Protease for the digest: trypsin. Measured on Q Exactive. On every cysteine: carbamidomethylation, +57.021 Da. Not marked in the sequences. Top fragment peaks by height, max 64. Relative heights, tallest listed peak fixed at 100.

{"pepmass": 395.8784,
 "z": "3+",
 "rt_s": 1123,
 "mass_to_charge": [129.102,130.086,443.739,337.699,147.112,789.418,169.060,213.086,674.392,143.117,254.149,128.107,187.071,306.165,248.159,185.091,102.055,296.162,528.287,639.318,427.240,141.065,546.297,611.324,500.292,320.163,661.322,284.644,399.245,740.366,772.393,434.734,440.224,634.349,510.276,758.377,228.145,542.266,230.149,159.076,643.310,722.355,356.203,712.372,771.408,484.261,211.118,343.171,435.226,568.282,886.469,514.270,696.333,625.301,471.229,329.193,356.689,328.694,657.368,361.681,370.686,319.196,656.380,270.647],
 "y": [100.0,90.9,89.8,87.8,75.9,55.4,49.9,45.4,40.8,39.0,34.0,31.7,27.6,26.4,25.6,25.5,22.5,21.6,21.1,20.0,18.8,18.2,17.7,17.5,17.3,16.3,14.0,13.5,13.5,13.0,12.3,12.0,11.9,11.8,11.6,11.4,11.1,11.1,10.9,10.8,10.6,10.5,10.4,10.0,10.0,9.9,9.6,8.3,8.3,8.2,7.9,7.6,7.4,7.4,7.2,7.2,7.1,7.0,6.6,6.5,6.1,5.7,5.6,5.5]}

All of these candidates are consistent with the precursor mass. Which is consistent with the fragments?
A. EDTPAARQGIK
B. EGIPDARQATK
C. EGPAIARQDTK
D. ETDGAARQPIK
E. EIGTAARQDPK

EGIPDARQATK, listed as B. Matches among the b and y ions: 1 for A, 9 for B, 4 for C, 1 for D and 3 for E.

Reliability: very strong, 99%
Assignments:
ion	m/z
a(1)	102.06
y(1)-H2O	129.10
y(1)-NH3	130.09
y(1)	147.11
a(2)	159.08
b(2)-H2O	169.06
int. PD-CO	185.09
b(2)	187.07
int. PD	213.09
int. AR	228.15
y(2)-H2O	230.15
y(2)	248.16
y(8)^3	296.16
y(3)	319.20
y(6)-H2O^2	328.69
y(6)^2	337.70
int. DAR	343.17
int. ARQ	356.20
int. ARQA	427.24
y(8)-H2O^2	434.73
y(8)-NH3^2	435.23
int. PDAR	440.22
y(8)^2	443.74
int. DARQ	471.23
int. PDARQ	568.28
int. PDARQA	639.32
y(6)-H2O	656.38
y(6)-NH3	657.37
y(6)	674.39
y(7)-H2O	771.41
y(7)-NH3	772.39
y(7)	789.42
y(8)	886.47